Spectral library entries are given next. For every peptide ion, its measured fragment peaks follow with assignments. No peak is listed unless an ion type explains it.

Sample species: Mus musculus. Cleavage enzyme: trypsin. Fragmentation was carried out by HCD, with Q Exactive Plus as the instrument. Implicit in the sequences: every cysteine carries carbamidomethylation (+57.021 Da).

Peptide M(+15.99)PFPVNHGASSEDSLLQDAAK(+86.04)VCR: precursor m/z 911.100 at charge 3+
110.072 78 immonium H
120.081 17 immonium F
129.066 10 internal GA
175.119 43 y1
181.098 36 b2-CH4SO
201.125 10 internal SL
244.093 9 internal QD
245.096 39 b2
318.124 15 y2-NH3
328.166 25 b3-CH4SO
335.150 23 y2
392.166 38 b3
434.217 27 y3
576.291 10 internal PVNHGA
648.356 26 y4
684.286 9 b13-H2O²⁺
693.307 27 b13²⁺
702.334 9 b6
719.396 43 y5
727.805 42 b14-H2O²⁺
736.809 32 b14²⁺
790.429 94 y6
903.449 13 b9-CH4SO
905.456 100 y7
1015.492 13 y18²⁺
1016.486 33 y8-NH3
1033.511 99 y8
1146.597 74 y9
1259.674 12 y10
Estimated confidence: 0.90